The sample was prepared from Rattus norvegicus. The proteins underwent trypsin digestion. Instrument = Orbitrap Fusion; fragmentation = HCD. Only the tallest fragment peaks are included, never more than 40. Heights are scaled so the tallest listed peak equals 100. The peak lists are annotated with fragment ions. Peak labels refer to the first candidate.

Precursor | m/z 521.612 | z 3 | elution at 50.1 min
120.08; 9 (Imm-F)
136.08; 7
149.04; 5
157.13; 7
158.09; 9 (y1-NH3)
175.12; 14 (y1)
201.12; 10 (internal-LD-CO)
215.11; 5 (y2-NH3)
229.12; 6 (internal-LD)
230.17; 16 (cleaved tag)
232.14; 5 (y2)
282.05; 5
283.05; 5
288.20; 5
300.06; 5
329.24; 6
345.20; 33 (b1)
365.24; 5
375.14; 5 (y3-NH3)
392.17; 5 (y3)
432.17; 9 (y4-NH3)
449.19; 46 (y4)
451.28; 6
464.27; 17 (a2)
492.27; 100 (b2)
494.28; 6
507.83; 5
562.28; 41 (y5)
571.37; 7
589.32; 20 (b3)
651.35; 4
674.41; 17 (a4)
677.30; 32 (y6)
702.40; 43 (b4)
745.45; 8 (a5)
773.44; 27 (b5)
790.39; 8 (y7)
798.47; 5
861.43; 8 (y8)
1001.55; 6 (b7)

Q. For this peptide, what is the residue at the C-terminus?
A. R, that is, arginine.

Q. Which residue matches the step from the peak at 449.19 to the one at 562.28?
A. Observed 113.09, residue mass 113.08, matched to leucine or isoleucine (L/I).

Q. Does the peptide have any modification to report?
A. Yes, it has a TMT 6/10/11-plex tag on the N-terminus and carbamidomethylation on C10.

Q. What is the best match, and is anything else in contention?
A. [TMT6plex]-DFPLALDIGC[Carbamidomethyl]GR
Confidence: 99%

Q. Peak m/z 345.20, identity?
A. The peak at m/z 345.20 belongs to b1, i.e. the first residue (D), charge 1+.

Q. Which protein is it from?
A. Arginine-hydroxylase NDUFAF5, mitochondrial (Ndufaf5, B2GV71), residues 89 to 100.

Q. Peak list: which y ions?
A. y1, y2, y3, y4, y5, y6, y7 and y8.

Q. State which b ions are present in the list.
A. b1, b2, b3, b4, b5 and b7.